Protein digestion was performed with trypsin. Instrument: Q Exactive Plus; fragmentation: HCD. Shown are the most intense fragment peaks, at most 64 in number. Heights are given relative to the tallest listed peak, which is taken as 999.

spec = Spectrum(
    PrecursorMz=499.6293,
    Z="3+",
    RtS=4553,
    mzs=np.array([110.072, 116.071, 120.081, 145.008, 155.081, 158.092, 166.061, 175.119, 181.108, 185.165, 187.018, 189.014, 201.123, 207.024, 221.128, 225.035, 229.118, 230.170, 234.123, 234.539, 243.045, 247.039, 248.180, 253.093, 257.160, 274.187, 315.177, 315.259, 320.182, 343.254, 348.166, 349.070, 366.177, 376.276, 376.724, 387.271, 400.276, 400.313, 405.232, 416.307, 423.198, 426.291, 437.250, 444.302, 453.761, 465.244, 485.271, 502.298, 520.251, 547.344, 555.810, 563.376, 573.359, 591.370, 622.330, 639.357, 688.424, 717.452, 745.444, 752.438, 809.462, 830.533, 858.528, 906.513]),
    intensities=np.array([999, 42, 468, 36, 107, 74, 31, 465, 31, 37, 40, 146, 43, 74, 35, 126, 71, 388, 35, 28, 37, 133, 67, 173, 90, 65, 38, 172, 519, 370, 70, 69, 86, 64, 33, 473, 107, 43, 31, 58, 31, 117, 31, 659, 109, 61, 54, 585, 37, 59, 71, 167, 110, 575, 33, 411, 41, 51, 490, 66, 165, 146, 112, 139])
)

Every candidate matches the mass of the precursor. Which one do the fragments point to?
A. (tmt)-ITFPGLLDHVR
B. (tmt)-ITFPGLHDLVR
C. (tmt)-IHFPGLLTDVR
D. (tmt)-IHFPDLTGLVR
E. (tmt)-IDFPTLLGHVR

Option B, (tmt)-ITFPGLHDLVR. Ion types: b and y; matched: 16 for A, 19 for B, 3 for C, 6 for D and 3 for E.

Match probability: 0.99
Annotated peaks:
immonium H	110.072
immonium F	120.081
int. PG	155.081
y1-NH3	158.092
y1	175.119
int. DL-CO	201.123
int. DL	229.118
tag ion	230.170
int. HD	253.093
y2-NH3	257.160
y2	274.187
a1	315.259
y5²⁺	320.182
b1	343.254
int. LHD	366.177
y6²⁺	376.724
y3	387.271
y7²⁺	405.232
a2	416.307
int. GLHD	423.198
b2-H2O	426.291
b2	444.302
y8²⁺	453.761
int. HDLV	465.244
y4-NH3	485.271
y4	502.298
int. PGLHD	520.251
b8²⁺	555.810
a3	563.376
b3-H2O	573.359
b3	591.370
y5-NH3	622.330
y5	639.357
b4	688.424
a5	717.452
b5	745.444
y6	752.438
y7	809.462
a6	830.533
b6	858.528
y8	906.513